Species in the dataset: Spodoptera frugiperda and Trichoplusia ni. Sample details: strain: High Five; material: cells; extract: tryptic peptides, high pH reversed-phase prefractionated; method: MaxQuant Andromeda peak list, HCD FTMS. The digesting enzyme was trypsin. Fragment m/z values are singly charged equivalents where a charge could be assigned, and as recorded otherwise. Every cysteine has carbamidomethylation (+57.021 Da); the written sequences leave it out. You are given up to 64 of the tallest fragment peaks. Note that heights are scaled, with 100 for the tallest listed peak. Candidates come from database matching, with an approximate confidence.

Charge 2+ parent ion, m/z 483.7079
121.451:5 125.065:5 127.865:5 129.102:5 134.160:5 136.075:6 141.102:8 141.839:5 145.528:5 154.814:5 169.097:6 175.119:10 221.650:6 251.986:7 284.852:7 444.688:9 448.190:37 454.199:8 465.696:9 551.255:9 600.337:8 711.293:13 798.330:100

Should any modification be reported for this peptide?
The answer is no.

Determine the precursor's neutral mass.
965.401 Da, i.e. (m/z − 1.00728) × 2.

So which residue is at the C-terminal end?
Arginine, i.e. R.

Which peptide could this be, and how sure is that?
1. APSCDFNR: secure, 99%

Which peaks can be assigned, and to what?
{"141.102": "a2", "169.097": "b2", "175.119": "y1", "448.190": "y7²⁺", "551.255": "y4", "711.293": "y5", "798.330": "y6"}

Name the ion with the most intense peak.
For m/z 798.330, the assignment is y6: the last 6 residues (SCDFNR), charge 1+.

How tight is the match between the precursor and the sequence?
The calculated value is m/z 483.7085, and the resulting error is -1.3 ppm.

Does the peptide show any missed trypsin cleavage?
Zero missed sites.